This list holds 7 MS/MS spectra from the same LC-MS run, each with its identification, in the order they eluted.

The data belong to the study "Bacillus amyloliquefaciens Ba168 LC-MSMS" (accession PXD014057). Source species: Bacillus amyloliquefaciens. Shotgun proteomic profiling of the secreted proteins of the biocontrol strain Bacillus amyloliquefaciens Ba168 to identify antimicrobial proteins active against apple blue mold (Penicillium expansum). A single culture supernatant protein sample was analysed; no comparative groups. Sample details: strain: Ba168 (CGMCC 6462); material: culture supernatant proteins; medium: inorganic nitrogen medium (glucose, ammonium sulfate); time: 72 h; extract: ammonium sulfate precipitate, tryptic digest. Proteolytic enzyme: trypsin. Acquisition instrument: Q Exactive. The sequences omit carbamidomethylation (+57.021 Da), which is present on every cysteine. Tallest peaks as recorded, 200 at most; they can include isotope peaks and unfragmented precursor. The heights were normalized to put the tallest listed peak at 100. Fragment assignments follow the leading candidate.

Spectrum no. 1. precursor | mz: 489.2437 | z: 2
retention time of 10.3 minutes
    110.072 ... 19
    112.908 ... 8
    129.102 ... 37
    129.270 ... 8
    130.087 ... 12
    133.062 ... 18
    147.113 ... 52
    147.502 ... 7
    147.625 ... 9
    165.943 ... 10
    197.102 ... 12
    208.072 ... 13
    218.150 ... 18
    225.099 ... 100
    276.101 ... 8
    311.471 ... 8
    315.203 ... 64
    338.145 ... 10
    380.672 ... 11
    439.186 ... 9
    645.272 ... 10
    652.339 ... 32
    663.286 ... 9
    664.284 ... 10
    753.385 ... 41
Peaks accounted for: 110.072 [imm. H] | 129.102 [y1-H2O] | 130.087 [y1-NH3] | 147.113 [y1] | 197.102 [a2] | 218.150 [y2] | 225.099 [b2] | 315.203 [y3] | 338.145 [HAE internal] | 380.672 [b7++] | 645.272 [b6-H2O] | 652.339 [y6] | 663.286 [b6] | 753.385 [y7]
Best match: SHTHAEPAK, high
PTMs: none
Elemental formula: C41H64N14O14
Explained intensity: 80%
Bonds covered: 5 of 8
Residues the ladder does not order: S1-H2, H4-E6

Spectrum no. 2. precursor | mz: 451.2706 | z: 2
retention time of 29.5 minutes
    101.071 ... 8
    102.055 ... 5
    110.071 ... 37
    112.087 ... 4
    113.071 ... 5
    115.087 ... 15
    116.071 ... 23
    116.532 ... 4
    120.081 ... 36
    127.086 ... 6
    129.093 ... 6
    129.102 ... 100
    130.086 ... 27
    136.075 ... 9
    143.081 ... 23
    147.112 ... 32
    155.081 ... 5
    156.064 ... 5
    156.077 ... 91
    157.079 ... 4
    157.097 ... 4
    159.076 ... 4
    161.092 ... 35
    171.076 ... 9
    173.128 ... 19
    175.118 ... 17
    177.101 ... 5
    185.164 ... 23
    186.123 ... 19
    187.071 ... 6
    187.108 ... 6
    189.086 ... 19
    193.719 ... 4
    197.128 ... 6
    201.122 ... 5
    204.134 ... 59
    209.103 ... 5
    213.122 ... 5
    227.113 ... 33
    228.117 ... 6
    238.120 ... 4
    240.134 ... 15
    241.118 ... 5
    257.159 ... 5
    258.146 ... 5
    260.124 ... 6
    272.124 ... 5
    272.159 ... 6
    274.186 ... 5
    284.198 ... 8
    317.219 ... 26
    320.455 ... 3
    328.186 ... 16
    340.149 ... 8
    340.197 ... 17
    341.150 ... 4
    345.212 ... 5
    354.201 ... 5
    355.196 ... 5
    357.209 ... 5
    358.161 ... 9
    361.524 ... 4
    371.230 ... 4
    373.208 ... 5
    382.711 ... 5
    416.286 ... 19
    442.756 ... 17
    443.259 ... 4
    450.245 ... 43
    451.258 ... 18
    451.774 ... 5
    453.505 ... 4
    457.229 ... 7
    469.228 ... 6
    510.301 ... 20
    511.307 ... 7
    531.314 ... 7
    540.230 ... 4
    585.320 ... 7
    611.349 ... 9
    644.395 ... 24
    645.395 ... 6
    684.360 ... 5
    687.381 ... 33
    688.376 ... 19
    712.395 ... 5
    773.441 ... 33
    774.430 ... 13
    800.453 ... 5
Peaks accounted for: 102.055 [imm. E] | 129.102 [y1-H2O] | 130.086 [y1-NH3] | 147.112 [y1] | 186.123 [y2-H2O] | 187.108 [y2-NH3] | 204.134 [y2] | 240.134 [b2-H2O] | 241.118 [b2-NH3] | 257.159 [y5-H2O++] | 258.146 [b2] | 317.219 [y3] | 328.186 [LDV internal] | 340.149 [ELD-H2O internal] | 354.201 [b3-NH3] | 358.161 [ELD internal] | 371.230 [b3] | 416.286 [y4] | 442.756 [parent-NH3++] | 443.259 [parent-NH3++ M+1] | 457.229 [ELDV internal] | 469.228 [b4-NH3] | 531.314 [y5] | 585.320 [b5] | 644.395 [y6] | 645.395 [y6 M+1] | 773.441 [y7]
Best match: KELDVLGK, high
PTMs: none
Elemental formula: C40H72N10O13
Explained intensity: 38%
Bonds covered: 7 of 7
Residues the ladder does not order: none

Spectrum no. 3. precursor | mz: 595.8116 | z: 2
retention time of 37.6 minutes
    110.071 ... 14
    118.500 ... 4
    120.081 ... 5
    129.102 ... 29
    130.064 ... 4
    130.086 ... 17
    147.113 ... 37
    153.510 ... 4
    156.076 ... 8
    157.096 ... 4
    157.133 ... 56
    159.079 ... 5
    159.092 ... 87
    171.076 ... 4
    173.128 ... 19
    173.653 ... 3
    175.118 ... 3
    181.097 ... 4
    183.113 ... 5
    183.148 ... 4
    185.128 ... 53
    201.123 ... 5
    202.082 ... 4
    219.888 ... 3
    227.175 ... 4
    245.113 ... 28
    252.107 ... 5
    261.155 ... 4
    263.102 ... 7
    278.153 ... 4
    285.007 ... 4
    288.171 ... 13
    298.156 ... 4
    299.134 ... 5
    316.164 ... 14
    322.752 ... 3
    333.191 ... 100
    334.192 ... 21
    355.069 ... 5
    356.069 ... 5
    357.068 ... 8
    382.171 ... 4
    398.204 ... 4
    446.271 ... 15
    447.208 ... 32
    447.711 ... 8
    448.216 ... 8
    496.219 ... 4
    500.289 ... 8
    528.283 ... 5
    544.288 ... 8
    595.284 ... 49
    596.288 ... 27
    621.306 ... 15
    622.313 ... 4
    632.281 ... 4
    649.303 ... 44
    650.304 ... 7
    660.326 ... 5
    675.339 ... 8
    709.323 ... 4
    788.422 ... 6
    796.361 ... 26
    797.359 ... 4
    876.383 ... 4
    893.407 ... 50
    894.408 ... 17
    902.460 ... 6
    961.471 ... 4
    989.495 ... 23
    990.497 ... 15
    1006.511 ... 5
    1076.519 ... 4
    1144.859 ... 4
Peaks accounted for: 110.071 [imm. H] | 157.133 [a2] | 185.128 [b2] | 245.113 [y2] | 299.134 [PSN internal] | 382.171 [y3] | 398.204 [PSNV internal] | 447.208 [y8++] | 447.711 [y8++ M+1] | 448.216 [y8++ M+2] | 496.219 [y4] | 649.303 [PSNVNH internal] | 650.304 [PSNVNH internal M+1] | 709.323 [y6] | 796.361 [y7] | 797.359 [y7 M+1] | 876.383 [y8-NH3] | 893.407 [y8] | 894.408 [y8 M+1]
Best match: AIIPSNVNHPE, high
PTMs: none
Elemental formula: C52H83N15O17
Explained intensity: 36%
Bonds covered: 7 of 10
Residues the ladder does not order: A1-I2, N6-V7, P10-E11

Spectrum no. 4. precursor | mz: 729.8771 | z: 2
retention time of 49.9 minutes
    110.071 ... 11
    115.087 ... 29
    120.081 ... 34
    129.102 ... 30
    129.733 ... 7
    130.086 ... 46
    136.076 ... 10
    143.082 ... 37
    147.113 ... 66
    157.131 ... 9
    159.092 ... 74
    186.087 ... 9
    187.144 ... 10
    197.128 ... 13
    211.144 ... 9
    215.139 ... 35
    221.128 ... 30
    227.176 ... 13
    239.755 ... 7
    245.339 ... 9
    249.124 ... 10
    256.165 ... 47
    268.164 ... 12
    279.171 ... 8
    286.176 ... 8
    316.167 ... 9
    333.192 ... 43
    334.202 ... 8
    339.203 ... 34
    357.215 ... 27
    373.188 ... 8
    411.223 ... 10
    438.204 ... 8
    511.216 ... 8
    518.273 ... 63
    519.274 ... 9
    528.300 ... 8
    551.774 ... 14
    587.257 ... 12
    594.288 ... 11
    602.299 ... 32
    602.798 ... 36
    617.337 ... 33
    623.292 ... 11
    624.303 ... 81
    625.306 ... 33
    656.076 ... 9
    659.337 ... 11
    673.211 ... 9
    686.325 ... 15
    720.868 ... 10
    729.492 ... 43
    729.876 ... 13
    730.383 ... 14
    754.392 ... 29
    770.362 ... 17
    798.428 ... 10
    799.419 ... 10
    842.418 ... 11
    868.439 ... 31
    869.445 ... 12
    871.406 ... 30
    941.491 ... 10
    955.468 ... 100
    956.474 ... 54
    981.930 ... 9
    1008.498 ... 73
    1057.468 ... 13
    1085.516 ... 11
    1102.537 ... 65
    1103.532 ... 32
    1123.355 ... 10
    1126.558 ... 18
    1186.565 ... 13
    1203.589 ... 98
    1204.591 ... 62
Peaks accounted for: 110.071 [imm. H] | 115.087 [a2] | 120.081 [imm. F] | 129.102 [y1-H2O] | 130.086 [y1-NH3] | 143.082 [b2] | 147.113 [y1] | 159.092 [imm. W] | 186.087 [NA internal] | 187.144 [IT-CO internal] | 197.128 [IT-H2O internal] | 215.139 [IT internal] | 221.128 [TF-CO internal] | 249.124 [TF internal] | 256.165 [b3] | 268.164 [AIT-H2O internal] | 286.176 [AIT internal] | 316.167 [y2-NH3] | 333.192 [y2] | 339.203 [b4-H2O] | 357.215 [b4] | 518.273 [y4] | 519.274 [y4 M+1] | 551.774 [y9++] | 602.299 [y10++] | 602.798 [y10++ M+1] | 617.337 [y5] | 720.868 [parent-H2O++] | 729.876 [parent++] | 730.383 [parent++ M+1] | 754.392 [y6] | 842.418 [b8] | 868.439 [y7] | 869.445 [y7 M+1] | 941.491 [b9] | 955.468 [y8] | 956.474 [y8 M+1] | 1085.516 [y9-NH3] | 1102.537 [y9] | 1103.532 [y9 M+1] | 1126.558 [b11] | 1186.565 [y10-NH3] | 1203.589 [y10] | 1204.591 [y10 M+1]
Best match: AAITFSNHVNAWK, high
PTMs: none
Elemental formula: C67H99N19O18
Explained intensity: 72%
Bonds covered: 10 of 12
Residues the ladder does not order: N10-A11

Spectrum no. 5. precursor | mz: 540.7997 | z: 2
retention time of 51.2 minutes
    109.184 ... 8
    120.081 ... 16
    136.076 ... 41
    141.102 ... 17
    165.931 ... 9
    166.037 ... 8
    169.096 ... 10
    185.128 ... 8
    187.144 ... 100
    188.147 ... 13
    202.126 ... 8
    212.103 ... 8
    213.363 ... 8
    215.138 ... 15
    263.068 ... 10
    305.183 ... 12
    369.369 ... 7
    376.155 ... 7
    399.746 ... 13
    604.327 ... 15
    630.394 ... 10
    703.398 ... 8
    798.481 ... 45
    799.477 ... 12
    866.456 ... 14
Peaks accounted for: 136.076 [imm. Y] | 187.144 [a2] | 188.147 [a2 M+1] | 215.138 [b2] | 305.183 [y3] | 604.327 [y6] | 703.398 [y7] | 866.456 [y8]
Best match: TLYVADLTGK, fairly high
PTMs: none
Elemental formula: C49H81N11O16
Explained intensity: 51%
Bonds covered: 4 of 9
Residues the ladder does not order: T1-L2, A5-L7, T8-K10

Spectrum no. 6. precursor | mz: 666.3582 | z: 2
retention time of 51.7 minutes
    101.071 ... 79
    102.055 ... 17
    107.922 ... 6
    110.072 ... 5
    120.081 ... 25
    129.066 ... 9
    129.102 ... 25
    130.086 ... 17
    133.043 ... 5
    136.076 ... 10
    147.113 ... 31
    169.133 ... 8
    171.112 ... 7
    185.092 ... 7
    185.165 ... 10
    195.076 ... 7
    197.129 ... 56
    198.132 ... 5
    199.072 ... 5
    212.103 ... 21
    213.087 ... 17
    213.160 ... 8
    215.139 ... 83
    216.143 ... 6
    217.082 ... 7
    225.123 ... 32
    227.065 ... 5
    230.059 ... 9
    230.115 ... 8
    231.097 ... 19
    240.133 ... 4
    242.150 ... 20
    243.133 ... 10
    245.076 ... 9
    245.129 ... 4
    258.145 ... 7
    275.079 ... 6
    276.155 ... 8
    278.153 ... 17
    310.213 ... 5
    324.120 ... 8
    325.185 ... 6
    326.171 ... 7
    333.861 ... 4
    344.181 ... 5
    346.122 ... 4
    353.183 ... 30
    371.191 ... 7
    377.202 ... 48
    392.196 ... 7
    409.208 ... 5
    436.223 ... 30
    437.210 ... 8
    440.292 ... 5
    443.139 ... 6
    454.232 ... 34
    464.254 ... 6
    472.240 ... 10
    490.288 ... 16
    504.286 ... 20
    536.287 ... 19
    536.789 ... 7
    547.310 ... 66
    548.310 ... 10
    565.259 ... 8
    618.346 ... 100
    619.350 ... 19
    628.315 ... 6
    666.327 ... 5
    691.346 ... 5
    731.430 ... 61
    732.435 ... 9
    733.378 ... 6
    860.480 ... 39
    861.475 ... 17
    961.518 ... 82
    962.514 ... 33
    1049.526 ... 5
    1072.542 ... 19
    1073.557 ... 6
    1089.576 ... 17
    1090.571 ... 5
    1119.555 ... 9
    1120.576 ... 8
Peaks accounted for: 101.071 [imm. Q] | 102.055 [a1] | 129.066 [AG internal] | 129.102 [y1-H2O] | 130.086 [y1-NH3] | 147.113 [y1] | 171.112 [GL internal] | 212.103 [QT-H2O internal] | 213.087 [TE-H2O internal] | 215.139 [a2] | 216.143 [a2 M+1] | 225.123 [b2-H2O] | 230.115 [QT internal] | 231.097 [TE internal] | 242.150 [LQ internal] | 243.133 [b2] | 258.145 [y2-H2O] | 276.155 [y2] | 326.171 [TEI-H2O internal] | 344.181 [TEI internal] | 353.183 [b3-H2O] | 371.191 [b3] | 377.202 [y3] | 454.232 [b4-H2O] | 472.240 [b4] | 490.288 [y4] | 536.287 [y10-H2O++] | 536.789 [y10-H2O++ M+1] | 547.310 [y5] | 548.310 [y5 M+1] | 618.346 [y6] | 619.350 [y6 M+1] | 731.430 [y7] | 732.435 [y7 M+1] | 860.480 [y8] | 961.518 [y9] | 962.514 [y9 M+1] | 1072.542 [y10-NH3] | 1089.576 [y10] | 1090.571 [y10 M+1]
Best match: ELQTEIAGLTEK, high
PTMs: none
Elemental formula: C57H98N14O22
Explained intensity: 72%
Bonds covered: 10 of 11
Residues the ladder does not order: E1-L2

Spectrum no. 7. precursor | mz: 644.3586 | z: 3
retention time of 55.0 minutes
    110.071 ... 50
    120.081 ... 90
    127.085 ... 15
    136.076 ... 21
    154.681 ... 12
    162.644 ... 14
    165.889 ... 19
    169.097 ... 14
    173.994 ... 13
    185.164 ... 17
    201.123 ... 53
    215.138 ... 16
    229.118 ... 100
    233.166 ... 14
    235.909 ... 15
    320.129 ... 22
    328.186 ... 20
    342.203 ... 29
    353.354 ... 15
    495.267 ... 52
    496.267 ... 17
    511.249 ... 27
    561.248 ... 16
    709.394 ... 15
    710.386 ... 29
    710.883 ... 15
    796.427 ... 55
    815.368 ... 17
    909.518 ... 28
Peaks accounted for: 110.071 [imm. H] | 169.097 [AP internal] | 201.123 [a2] | 215.138 [TL internal] | 229.118 [b2] | 328.186 [DLV internal] | 342.203 [b3] | 495.267 [y4] | 496.267 [y4 M+1] | 511.249 [PGENI internal] | 709.394 [y6] | 710.386 [y13++] | 710.883 [y13++ M+1] | 796.427 [y7] | 909.518 [y8]
Best match: IDLVAPGENILSTLPNHK, fairly high
PTMs: none
Elemental formula: C86H143N23O27
Explained intensity: 63%
Bonds covered: 7 of 17
Residues the ladder does not order: I1-D2, V4-A5, P6-I10, T13-L14, P15-K18